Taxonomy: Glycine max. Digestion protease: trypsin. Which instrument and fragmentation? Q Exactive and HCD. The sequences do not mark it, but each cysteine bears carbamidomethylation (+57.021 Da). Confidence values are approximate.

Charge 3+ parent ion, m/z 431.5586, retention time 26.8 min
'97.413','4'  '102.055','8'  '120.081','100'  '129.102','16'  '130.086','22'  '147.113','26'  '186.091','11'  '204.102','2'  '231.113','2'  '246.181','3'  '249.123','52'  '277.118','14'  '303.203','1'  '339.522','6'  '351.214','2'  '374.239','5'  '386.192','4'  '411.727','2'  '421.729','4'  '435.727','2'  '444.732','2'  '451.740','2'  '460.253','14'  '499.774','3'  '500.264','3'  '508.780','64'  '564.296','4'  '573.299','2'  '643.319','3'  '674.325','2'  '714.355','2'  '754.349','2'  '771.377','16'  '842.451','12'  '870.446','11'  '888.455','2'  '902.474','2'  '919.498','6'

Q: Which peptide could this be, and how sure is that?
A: FEPPRYEAGVK, 99%

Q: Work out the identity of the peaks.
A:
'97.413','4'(none)  '102.055','8'(imm. E)  '120.081','100'(imm. F)  '129.102','16'(y1-H2O)  '130.086','22'(y1-NH3)  '147.113','26'(y1)  '186.091','11'(none)  '204.102','2'(none)  '231.113','2'(none)  '246.181','3'(y2)  '249.123','52'(a2)  '277.118','14'(b2)  '303.203','1'(y3)  '339.522','6'(y9+++)  '351.214','2'(internal-PPR)  '374.239','5'(y4)  '386.192','4'(none)  '411.727','2'(y7++)  '421.729','4'(none)  '435.727','2'(none)  '444.732','2'(none)  '451.740','2'(y8-NH3++)  '460.253','14'(y8++)  '499.774','3'(y9-H2O++)  '500.264','3'(y9-NH3++)  '508.780','64'(y9++)  '564.296','4'(y10-H2O++)  '573.299','2'(y10++)  '643.319','3'(internal-PPRYE)  '674.325','2'(internal-PRYEAG)  '714.355','2'(internal-PPRYEA)  '754.349','2'(none)  '771.377','16'(none)  '842.451','12'(none)  '870.446','11'(none)  '888.455','2'(none)  '902.474','2'(y8-NH3)  '919.498','6'(y8)